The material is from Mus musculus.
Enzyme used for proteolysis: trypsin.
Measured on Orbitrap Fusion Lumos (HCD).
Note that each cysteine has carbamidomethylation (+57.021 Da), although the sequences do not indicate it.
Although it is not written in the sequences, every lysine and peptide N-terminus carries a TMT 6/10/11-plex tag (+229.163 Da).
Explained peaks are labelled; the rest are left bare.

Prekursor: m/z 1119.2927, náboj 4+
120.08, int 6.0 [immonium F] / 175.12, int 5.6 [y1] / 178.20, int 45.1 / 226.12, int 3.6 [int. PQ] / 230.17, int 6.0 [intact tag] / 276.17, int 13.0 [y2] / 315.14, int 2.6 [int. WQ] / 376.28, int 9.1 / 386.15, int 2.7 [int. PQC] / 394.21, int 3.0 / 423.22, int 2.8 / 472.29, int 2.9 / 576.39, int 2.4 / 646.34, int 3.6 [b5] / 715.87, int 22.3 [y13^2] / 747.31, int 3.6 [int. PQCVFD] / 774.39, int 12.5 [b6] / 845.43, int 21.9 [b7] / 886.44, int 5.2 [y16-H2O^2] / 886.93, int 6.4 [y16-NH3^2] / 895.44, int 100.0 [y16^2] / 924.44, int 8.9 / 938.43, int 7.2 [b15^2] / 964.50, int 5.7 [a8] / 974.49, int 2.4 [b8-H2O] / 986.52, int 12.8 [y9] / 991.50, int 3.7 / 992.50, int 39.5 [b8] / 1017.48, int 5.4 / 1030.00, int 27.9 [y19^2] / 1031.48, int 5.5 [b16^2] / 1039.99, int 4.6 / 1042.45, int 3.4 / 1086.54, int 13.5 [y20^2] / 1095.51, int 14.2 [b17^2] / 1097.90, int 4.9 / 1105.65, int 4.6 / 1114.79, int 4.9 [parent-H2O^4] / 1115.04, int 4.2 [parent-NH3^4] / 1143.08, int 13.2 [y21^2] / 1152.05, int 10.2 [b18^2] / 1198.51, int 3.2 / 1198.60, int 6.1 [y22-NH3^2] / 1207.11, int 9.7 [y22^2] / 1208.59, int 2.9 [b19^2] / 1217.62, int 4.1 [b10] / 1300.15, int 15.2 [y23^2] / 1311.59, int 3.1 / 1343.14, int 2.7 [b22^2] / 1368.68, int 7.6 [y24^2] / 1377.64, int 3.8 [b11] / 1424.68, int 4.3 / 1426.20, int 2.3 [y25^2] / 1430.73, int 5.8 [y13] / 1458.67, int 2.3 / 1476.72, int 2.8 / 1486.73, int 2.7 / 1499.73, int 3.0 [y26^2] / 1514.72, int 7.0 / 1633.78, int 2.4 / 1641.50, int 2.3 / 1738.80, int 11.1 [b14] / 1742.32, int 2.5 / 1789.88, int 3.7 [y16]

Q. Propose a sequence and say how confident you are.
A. SNTGGQAFPQCVFDHWQILPGDPFDNSSRPSQVVAETR
Match confidence: 0.99
Runners-up: none

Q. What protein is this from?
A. Elongation factor 2 (Eef2, P58252), residues 802 to 839.

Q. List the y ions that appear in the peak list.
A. y1, y2, y9, y13, y16, y19, y20, y21, y22, y23, y24, y25 and y26.